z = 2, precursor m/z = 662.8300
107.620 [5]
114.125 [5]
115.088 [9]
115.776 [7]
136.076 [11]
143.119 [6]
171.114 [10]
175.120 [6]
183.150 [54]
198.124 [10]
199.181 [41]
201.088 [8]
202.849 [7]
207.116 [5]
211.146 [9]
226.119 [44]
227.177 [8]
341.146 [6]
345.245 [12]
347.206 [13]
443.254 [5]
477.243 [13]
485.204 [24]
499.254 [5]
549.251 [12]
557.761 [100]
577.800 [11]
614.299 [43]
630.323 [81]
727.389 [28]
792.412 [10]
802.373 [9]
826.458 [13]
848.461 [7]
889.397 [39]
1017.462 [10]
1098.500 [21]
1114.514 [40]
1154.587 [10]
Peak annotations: y1 175.120, y3 347.206, y6 630.323, y8 802.373, y9 889.397, y10 1017.462, y11 1114.514, y11(2+) 557.761, y12(2+) 614.299, b2 211.146, y11-NH3(2+) 549.251, a2 183.150, internal-PQ-CO 198.124, internal-PQ 226.119, internal-GDPA 341.146, internal-PQSGD 485.204
Best hit: PIPQSGDPADATR [0.99]
Chemical formula: C55H89N17O21
Mass error: +2.7 ppm
Explained intensity: 66%
Taxon: Homo sapiens

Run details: Species sampled: Homo sapiens. Experimental condition: material: cultured cells; fraction: HILIC fraction 11. The proteins underwent trypsin digestion. MS/MS fragmentation: HCD.